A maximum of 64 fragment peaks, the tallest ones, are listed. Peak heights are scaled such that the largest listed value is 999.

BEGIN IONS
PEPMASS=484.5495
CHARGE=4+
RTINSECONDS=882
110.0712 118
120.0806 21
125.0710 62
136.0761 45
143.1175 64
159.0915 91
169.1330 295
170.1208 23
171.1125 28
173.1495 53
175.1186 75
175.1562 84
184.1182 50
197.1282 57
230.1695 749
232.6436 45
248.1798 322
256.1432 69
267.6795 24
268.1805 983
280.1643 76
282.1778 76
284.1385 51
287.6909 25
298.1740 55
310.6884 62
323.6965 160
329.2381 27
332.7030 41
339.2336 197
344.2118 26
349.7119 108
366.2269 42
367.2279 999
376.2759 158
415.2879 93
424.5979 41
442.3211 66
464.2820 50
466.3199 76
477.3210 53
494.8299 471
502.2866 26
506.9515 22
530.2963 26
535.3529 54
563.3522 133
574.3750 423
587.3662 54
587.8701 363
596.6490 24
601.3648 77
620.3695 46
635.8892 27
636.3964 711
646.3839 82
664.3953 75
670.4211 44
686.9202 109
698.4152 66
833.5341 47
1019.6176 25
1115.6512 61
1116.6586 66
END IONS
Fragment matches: 110.0712 = H immonium; 159.0915 = W immonium; 169.1330 = internal PV-CO; 184.1182 = b1 2+; 197.1282 = internal PV; 230.1695 = cleaved tag; 232.6436 = b2 2+; 256.1432 = internal PW-CO; 280.1643 = internal PVT-H2O; 282.1778 = b3 2+; 284.1385 = internal PW; 287.6909 = y3 2+; 298.1740 = internal PVT; 323.6965 = b4-H2O 2+; 332.7030 = b4 2+; 339.2336 = a1; 367.2279 = b1; 376.2759 = y1; 415.2879 = internal GK(+229.16); 424.5979 = y7 3+; 464.2820 = b2; 466.3199 = y4 2+; 477.3210 = y2; 494.8299 = y5 2+; 535.3529 = a3; 563.3522 = b3; 574.3750 = y3; 587.8701 = y6 2+; 601.3648 = internal WGK(+229.16); 636.3964 = y7 2+; 646.3839 = b4-H2O; 664.3953 = b4; 686.9202 = y8 2+; 698.4152 = internal PWGK(+229.16)
Candidate: (+229.16)-HPVTPWGK(+229.16)PTK(+229.16)
P(correct): 0.99
Competing matches: -
Elemental formula: C83[13C]12H150N19[15N]3O20 | Monoisotopic mass: 1934.1710 Da | Error: -1.1 ppm | Bonds covered: 10 of 10 | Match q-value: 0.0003 | Protein: Large ribosomal subunit protein uL2 (rplB, A0A222ETR6) | Location: 244-254 | Species: Qipengyuania flava | Neutral mass: 1934.169 Da | Residues whose order the peaks leave open: none

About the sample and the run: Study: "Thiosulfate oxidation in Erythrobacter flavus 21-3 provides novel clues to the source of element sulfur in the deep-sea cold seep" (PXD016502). Sampled organism(s): Qipengyuania flava. The protease here was trypsin. Mass spectrometer: Q Exactive Plus. Fragmentation method: HCD.